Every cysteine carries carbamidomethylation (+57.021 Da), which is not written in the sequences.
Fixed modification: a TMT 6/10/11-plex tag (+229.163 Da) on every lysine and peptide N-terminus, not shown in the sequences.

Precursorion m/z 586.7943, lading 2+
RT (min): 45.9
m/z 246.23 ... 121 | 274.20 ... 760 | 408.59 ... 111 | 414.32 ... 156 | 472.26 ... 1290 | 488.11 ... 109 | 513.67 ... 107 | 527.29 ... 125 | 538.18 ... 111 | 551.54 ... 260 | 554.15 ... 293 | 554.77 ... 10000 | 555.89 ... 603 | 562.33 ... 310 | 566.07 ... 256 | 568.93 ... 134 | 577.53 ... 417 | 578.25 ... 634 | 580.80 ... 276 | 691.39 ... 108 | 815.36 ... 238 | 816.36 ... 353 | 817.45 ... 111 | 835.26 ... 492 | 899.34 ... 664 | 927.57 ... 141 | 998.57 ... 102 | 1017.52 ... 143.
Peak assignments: 274.20 y2 | 899.34 b5
Candidate: YTM(ox)EEVR
Confidence: 0.90
Other candidates: none found
PTMs: oxidation on M3; Monoisotopic mass: 1171.5746 Da; Precursor error: -0.5 ppm; Matched intensity: 8%; Taxon: Paratrimastix pyriformis; Residues whose order the peaks leave open: Y1-E5, V6-R7

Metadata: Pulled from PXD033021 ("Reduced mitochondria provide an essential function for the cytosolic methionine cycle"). In terms of species, the sample is from Paratrimastix pyriformis. The study maps the subcellular proteome of the free-living anaerobic flagellate Paratrimastix pyriformis, which has reduced mitochondria, using LOPIT. Differential centrifugation fractions were TMT-labelled, pooled into one multiplex and split into high-pH reversed-phase fractions, to assign proteins to organelles including those of one-carbon folate metabolism. Conditions of this sample: material: cells; tmt channels: differential centrifugation subcellular fractions (LOPIT). Proteolytic enzyme: trypsin. Instrument = Orbitrap Fusion; fragmentation = CID. The fragment scans are low resolution (about ±0.5 m/z).